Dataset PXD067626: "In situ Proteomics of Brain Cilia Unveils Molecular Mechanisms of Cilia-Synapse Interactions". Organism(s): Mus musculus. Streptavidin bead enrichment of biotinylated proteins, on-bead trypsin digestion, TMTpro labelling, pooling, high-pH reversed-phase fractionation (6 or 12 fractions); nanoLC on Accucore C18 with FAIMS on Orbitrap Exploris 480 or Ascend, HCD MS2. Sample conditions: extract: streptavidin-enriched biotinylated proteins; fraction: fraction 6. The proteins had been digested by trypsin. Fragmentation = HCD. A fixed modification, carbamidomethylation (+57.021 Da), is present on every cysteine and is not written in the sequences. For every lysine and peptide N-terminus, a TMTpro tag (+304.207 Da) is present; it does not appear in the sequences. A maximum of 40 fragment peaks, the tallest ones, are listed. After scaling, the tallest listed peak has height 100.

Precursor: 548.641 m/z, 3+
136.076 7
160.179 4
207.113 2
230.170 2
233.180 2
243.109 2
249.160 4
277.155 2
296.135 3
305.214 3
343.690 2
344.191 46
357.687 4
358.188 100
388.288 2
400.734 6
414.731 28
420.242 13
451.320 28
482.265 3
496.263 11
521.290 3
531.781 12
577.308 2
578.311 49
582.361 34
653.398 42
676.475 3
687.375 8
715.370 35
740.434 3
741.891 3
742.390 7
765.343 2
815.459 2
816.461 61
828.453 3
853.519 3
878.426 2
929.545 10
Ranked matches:
1. DTGHIYAMK: 99%
Modifications: only the fixed ones
Calculated mass: 1642.8998 Da
Neutral mass: 1642.901 Da
Order taken from the database: none
Fragment matches: y1 (451.320), y2 (582.361), y3 (653.398), y4 (816.461), y5 (929.545), b1 (420.242), b2 (521.290), b3 (578.311), b4 (715.370), b4++ (358.188), b5 (828.453), b5++ (414.731), b6++ (496.263), b7++ (531.781), a4 (687.375), int(IY-CO) (249.160), int(IY) (277.155), int(TGH) (296.135), Imm-Y (136.076), cleaved tag (305.214)